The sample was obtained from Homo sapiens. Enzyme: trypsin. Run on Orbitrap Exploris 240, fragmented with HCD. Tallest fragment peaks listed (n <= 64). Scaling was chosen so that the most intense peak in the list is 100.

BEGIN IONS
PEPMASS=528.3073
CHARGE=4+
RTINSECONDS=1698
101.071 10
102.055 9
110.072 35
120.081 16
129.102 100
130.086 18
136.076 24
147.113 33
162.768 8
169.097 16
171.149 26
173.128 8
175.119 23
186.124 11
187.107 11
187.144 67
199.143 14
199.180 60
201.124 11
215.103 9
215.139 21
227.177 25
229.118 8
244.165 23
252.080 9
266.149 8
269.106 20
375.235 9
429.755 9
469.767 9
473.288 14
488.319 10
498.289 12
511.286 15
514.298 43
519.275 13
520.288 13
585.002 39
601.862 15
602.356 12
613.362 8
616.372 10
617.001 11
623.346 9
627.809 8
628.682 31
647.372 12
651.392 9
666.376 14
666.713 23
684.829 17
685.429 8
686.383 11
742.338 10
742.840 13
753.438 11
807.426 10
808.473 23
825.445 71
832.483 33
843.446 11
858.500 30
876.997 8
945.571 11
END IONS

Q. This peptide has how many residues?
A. A total of 20 residues.

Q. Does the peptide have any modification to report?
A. Nope.

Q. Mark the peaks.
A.
| m/z | ion |
|---|---|
| 147.113 | y1 +K |
| 519.275 | y5 |
| 647.372 | y6 +K |
| 832.483 | y8 +GK |
| 945.571 | y9 +I |
| 473.288 | y9^2 |
| 601.862 | y12^2 +GSI |
| 651.392 | y13^2 +V |
| 808.473 | y16^2 +GKE |
| 876.997 | y17^2 +H |
| 585.002 | y17^3 |
| 628.682 | y18^3 +M |
| 666.376 | y19^3 +L |
| 227.177 | b2 +LL |
| 129.102 | y1-H2O |
| 130.086 | y1-NH3 |
| 199.180 | a2 |
| 102.055 | Imm-E |
| 110.072 | Imm-H |
| 666.713 | y19^3 isotope |

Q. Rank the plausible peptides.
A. LLMHGKEVGSIIGKKGESVK
Reliability: 0.99

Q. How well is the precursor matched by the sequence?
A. theoretical_mz=528.3068; error=+1.0 ppm.

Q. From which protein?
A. Poly(rC)-binding protein 1 (PCBP1, Q15365), residues 18 to 37; the same sequence is also encoded elsewhere (other genes: 1).

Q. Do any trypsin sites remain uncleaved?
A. The number of missed sites is 3: after K6, K14 and K15.

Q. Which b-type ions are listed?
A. b2.